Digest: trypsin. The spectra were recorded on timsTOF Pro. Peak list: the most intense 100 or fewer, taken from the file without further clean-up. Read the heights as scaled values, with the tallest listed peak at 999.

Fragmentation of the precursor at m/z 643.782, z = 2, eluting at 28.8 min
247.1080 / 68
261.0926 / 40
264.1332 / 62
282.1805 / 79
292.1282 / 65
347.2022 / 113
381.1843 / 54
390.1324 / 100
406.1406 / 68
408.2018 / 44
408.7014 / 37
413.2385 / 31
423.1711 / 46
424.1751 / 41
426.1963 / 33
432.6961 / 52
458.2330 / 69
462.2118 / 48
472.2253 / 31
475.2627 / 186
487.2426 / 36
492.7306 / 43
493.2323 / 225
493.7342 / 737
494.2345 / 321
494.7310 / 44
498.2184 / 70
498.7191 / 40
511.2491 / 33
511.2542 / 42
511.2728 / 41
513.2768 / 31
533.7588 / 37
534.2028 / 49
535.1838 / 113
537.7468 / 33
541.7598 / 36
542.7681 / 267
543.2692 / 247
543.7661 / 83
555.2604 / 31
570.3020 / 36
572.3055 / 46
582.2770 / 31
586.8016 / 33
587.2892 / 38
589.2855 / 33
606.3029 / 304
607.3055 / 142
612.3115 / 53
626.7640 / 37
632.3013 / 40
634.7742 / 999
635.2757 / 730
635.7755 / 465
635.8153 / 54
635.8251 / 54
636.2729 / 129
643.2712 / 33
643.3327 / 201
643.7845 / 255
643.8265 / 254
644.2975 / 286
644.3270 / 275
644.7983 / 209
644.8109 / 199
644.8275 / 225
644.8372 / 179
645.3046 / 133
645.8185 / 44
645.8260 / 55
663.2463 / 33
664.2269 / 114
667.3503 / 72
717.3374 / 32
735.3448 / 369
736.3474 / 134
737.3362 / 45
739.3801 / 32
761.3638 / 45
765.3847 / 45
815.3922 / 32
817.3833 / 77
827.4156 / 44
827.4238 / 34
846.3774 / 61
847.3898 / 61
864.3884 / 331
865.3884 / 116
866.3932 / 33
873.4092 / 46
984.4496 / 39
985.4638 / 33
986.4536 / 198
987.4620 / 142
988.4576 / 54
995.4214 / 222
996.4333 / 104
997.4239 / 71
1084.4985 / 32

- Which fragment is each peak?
  347.2022: y3 +ATR, 475.2627: y4 +Q, 606.3029: y5 +M, 735.3448: y6 +E, 864.3884: y7 +E, 432.6961: y7++, 995.4214: y8 +M, 498.2184: y8++, 292.1282: b2 +QY, 423.1711: b3 +M, 458.2330: y4-NH3, 589.2855: y5-NH3, 717.3374: y6-H2O, 846.3774: y7-H2O, 406.1406: b3-NH3, 534.2028: b4-H2O, 535.1838: b4-NH3, 663.2463: b5-H2O, 664.2269: b5-NH3, 264.1332: a2, 634.7742: prec-H2O++, 261.0926: internal ME, 390.1324: internal MEE, 498.7191: y8++ 13C, 607.3055: y5 13C, 635.2757: prec-H2O++ 13C, 635.7755: prec-H2O++ 13C2, 636.2729: prec-H2O++ 13C3, 736.3474: y6 13C, 865.3884: y7 13C, 866.3932: y7 13C2, 996.4333: y8 13C

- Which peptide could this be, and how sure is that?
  {"QYMEEMQATR": "99%"}

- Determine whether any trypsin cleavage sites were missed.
  None were missed.

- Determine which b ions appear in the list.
  b2 and b3.